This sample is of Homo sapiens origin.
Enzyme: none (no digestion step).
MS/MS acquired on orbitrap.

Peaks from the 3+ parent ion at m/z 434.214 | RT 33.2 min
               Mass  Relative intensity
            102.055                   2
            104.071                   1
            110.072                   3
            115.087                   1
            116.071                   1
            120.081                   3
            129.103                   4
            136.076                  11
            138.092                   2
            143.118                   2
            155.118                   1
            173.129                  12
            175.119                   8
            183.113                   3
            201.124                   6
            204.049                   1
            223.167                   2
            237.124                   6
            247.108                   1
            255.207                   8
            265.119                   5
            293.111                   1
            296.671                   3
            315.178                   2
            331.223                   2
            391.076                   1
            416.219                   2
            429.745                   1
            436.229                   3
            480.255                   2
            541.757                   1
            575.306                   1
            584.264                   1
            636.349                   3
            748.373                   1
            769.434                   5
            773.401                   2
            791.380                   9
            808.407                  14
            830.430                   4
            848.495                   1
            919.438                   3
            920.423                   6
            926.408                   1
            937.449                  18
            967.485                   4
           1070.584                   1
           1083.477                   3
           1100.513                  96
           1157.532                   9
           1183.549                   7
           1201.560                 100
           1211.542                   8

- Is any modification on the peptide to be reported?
  No, there is none to report.

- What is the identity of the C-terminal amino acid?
  R = arginine.

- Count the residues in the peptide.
  The peptide is 11 residues long.

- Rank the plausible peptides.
  VTYESERGGFR (high)

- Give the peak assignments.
  y1 (175.119); y4 (436.229); y5(2+) (296.671); y7 (808.407); y8 (937.449); y9 (1100.513); y10 (1201.560); b2 (201.124); y5-NH3 (575.306); y7-NH3 (791.380); y8-H2O (919.438); y8-NH3 (920.423); y9-NH3 (1083.477); y9-H2O(2+) (541.757); y10-H2O (1183.549); b2-H2O (183.113); a2 (173.129); int TY-CO (237.124); int TY-H2O (247.108); int TY (265.119); int YE (293.111); immonium E (102.055); immonium F (120.081); immonium Y (136.076)

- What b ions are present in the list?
  b2.

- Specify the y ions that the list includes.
  y1, y4, y5, y7, y8, y9 and y10.